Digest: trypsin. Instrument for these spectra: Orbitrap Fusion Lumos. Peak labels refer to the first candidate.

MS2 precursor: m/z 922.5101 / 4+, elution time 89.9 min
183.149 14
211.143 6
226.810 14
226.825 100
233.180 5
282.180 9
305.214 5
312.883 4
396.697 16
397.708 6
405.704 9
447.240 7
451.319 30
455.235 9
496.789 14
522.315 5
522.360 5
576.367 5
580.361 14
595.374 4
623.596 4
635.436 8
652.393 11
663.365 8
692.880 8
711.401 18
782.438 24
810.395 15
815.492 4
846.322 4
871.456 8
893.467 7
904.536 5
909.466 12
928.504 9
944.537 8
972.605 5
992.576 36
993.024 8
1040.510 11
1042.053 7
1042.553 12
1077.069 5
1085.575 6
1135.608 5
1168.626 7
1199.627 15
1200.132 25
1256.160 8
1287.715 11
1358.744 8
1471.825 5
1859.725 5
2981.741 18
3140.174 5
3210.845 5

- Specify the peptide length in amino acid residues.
  26 residues.

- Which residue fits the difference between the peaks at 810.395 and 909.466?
  The gap comes to 99.071. The residue that fits is valine (V), residue mass 99.068.

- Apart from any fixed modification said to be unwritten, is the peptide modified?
  Yes. Reportable: a TMTpro tag on the N-terminus, oxidation on M5, a TMTpro tag on K11 and a TMTpro tag on K26.

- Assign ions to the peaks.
  - 451.319: y1 +K[TMTpro]
- 580.361: y2 +E
- 711.401: y3 +M
- 782.438: y4 +A
- 992.576: y6 +PI
- 496.789: y6++
- 663.365: b4
- 810.395: b5 +M[Oxidation]
- 909.466: b6 +V
- 1040.510: b7 +M
- 871.456: b11++
- 1042.053: b14++ +IEV
- 1085.575: b15++ +S
- 1199.627: b17++ +VE
- 1256.160: b18++ +L
- 1077.069: b15-NH3++
- 282.180: internal-IAP
- 815.492: internal-PGDK[TMTpro]I
- 944.537: internal-PGDK[TMTpro]IE
- 305.214: whole tag
- 1042.553: b14++ isotope
- 1200.132: b17++ isotope

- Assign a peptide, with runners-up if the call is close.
  [TMTpro]-AGTEM[Oxidation]VMPGDK[TMTpro]IEVSVELIAPIAMEK[TMTpro] (very high, 99%)

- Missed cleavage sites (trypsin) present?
  Yes: after K11 (1 in all).

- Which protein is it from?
  Elongation factor Tu (tuf, Q6MJ00), residues 348 to 373.

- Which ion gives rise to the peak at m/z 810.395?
  m/z 810.395 is identified as b5, representing the first 5 residues (AGTEM), charge 1+.

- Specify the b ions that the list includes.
  b4, b5, b6, b7, b11, b14, b15, b17 and b18.